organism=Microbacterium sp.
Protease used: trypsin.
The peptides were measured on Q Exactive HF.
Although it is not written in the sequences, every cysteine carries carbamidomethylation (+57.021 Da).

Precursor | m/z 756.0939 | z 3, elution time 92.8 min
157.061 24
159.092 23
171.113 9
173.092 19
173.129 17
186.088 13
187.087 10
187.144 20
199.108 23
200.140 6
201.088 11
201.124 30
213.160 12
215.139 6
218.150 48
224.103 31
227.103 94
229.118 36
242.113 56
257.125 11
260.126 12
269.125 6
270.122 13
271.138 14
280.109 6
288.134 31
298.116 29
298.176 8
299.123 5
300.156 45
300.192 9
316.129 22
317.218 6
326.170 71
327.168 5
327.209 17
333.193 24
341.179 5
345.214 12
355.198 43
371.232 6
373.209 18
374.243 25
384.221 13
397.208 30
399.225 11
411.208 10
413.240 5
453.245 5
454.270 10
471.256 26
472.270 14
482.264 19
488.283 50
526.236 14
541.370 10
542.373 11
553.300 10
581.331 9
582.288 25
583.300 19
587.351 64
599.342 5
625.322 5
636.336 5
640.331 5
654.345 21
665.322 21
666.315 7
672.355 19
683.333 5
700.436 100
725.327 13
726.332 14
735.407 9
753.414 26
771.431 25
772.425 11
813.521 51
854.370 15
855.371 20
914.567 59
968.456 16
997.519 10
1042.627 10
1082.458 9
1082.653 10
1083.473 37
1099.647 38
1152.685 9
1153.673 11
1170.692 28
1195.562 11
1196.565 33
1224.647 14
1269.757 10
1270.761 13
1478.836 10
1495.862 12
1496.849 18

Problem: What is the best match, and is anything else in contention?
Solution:
1. ATSIVEAVPEVAGQTILVNGVAK 99%

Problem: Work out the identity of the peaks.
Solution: 171.11 AV internal, 173.09 b(2), 186.09 GQ internal, 187.14 TI-CO internal, 199.11 PE-CO internal, 200.14 y(2)-H2O, 201.09 EA internal, 201.12 y(2)-NH3, 213.16 IV internal, 215.14 TI internal, 218.15 y(2), 227.10 PE internal, 229.12 VE internal, 242.11 b(3)-H2O, 257.13 AGQ internal, 260.13 b(3), 271.14 VNG internal, 300.16 VEA internal, 300.19 y(3)-NH3, 317.22 y(3), 326.17 VPE internal, 345.21 a(4), 355.20 b(4)-H2O, 373.21 b(4), 374.24 y(4), 397.21 EAVP internal, 399.23 VEAV internal, 413.24 IVEA internal, 454.27 b(5)-H2O, 471.26 y(5)-NH3, 472.27 b(5), 488.28 y(5), 582.29 PEVAGQ internal, 587.35 y(6), 654.35 b(7)-H2O, 672.36 b(7), 700.44 y(7), 753.41 b(8)-H2O, 771.43 b(8), 813.52 y(8), 914.57 y(9), 997.52 b(10), 1042.63 y(10), 1099.65 y(11), 1152.69 y(12)-H2O, 1153.67 y(12)-NH3, 1170.69 y(12), 1224.65 b(13), 1269.76 y(13), 1270.76 y(13) isotope, 1478.84 y(15)-NH3, 1495.86 y(15)

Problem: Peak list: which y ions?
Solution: y2, y3, y4, y5, y6, y7, y8, y9, y10, y11, y12, y13 and y15.

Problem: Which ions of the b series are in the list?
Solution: b2, b3, b4, b5, b7, b8, b10 and b13.

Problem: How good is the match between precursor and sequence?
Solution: m/z (calc) = 756.0933; error = +0.8 ppm.

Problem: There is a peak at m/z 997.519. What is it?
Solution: Ion b(10) is the peak at m/z 997.519: the first 10 residues (ATSIVEAVPE), charge 1+.